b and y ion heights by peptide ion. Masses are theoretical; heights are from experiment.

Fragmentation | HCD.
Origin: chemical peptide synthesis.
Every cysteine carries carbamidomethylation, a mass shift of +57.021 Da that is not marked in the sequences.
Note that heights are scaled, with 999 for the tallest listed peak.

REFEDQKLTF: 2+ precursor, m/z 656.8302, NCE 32
166.086: 110 [y1]
267.134: 340 [y2]
433.219: 90 [b3]
467.225: 50 [b7 2+]
523.767: 849 [b8 2+]
562.262: 210 [b4]
574.291: 460 [b9 2+]
677.289: 999 [b5]
805.348: 759 [b6]
933.442: 629 [b7]
1046.526: 160 [b8]

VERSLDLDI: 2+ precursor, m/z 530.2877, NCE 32
132.102: 280 [y1]
229.118: 160 [b2]
247.129: 250 [y2]
350.685: 70 [b6 2+]
385.219: 40 [b3]
464.740: 20 [b8 2+]
472.251: 50 [b4]
585.336: 80 [b5]
700.362: 999 [b6]
813.446: 260 [b7]
831.457: 30 [y7]
928.473: 719 [b8]
960.500: 20 [y8]

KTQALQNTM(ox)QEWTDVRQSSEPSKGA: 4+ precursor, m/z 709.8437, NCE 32
147.076: 97 [y2]
230.150: 69 [b2]
275.171: 375 [y3]
335.698: 42 [b6 2+]
358.208: 139 [b3]
362.203: 83 [y4]
392.719: 55 [b7 2+]
429.246: 250 [b4]
443.243: 236 [b8 2+]
459.256: 749 [y5]
516.761: 111 [b9 2+]
523.765: 111 [y10 2+]
542.330: 416 [b5]
573.299: 832 [y11 2+]
580.790: 42 [b10 2+]
588.299: 69 [y6]
630.813: 277 [y12 2+]
645.311: 111 [b11 2+]
651.299: 69 [y17 3+]
670.388: 319 [b6]
675.331: 69 [y7]
681.336: 624 [y13 2+]
684.981: 28 [y18 3+]
692.337: 42 [b17 3+]
721.348: 28 [b18 3+]
738.351: 42 [b12 2+]
762.363: 55 [y8]
774.376: 999 [y14 2+]
784.431: 305 [b7]
803.376: 28 [y21 3+]
838.897: 444 [y15 2+]
885.479: 166 [b8]
890.421: 42 [y9]
902.927: 416 [y16 2+]
903.424: 402 [y24 3+]
976.444: 125 [y17 2+]
1026.968: 42 [y18 2+]
1032.514: 111 [b9]
1046.522: 42 [y10]
1083.990: 28 [y19 2+]
1145.591: 69 [y11]
1160.573: 42 [b10]

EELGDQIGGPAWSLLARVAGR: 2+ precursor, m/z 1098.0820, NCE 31
175.119: 80 [y1]
232.140: 30 [y2]
259.092: 40 [b2]
303.178: 40 [y3]
372.177: 10 [b3]
402.246: 60 [y4]
544.225: 20 [b5]
629.384: 10 [y6]
648.880: 50 [y12 2+]
672.284: 50 [b6]
677.391: 50 [y13 2+]
705.902: 60 [y14 2+]
762.444: 60 [y15 2+]
785.368: 20 [b7]
826.473: 999 [y16 2+]
883.987: 30 [y17 2+]
912.497: 30 [y18 2+]
942.584: 20 [y9]
969.039: 250 [y19 2+]
1033.561: 110 [y20 2+]
1296.754: 20 [y12]
1410.796: 40 [y14]
1892.986: 10 [b18]

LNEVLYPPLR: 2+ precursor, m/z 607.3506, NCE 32
175.119: 130 [y1]
228.134: 430 [b2]
288.203: 20 [y2]
357.177: 490 [b3]
385.256: 50 [y3]
456.245: 160 [b4]
482.309: 999 [y4]
569.329: 30 [b5]
645.372: 739 [y5]
732.393: 20 [b6]
758.456: 969 [y6]
857.524: 370 [y7]
926.498: 50 [b8]
986.567: 320 [y8]
1100.610: 50 [y9]